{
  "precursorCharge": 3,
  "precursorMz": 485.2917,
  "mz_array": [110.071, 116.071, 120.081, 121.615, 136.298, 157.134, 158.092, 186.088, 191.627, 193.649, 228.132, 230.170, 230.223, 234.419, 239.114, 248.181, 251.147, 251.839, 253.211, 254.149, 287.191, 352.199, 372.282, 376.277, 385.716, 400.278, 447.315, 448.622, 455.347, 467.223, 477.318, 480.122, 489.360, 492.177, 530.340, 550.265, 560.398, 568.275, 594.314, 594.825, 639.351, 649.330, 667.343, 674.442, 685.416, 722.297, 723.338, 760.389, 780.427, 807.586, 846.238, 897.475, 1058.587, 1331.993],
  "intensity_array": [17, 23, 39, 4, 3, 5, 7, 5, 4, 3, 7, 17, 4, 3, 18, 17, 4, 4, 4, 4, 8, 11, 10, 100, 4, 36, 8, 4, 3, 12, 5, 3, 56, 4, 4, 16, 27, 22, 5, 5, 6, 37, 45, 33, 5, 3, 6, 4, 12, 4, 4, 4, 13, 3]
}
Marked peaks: immonium H (110.071), int. NA-CO (158.092), int. NA (186.088), whole tag (230.170), b2 (239.114), b3 (352.199), y1 (376.277), b4 (467.223), y2 (489.360), b5-H2O (550.265), y3 (560.398), b5 (568.275), a6 (639.351), b6-H2O (649.330), b6 (667.343), y4 (674.442), b7 (780.427)
Peptide: THIDTVINALK[TMT6plex]
Match probability: 99%
Molecular formula: C62[13C]4H113N16[15N]O19 | Precursor mass error: +2.0 ppm | Intensity explained: 61% | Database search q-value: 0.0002 | Protein match: AP-2 complex subunit alpha-1 (Ap2a1, P17426)

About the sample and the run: Sample organism: Mus musculus. Experimental condition: material: brain myelin; mixed conditions: wild type and FA2H knockout at 6, 13 and 17 months. The protein sample was treated with trypsin for digestion. The experiment used LTQ Orbitrap Velos as its mass spectrometer. Peaks come from MaxQuant's processed lists, in which most multiply charged fragments are given as 1+.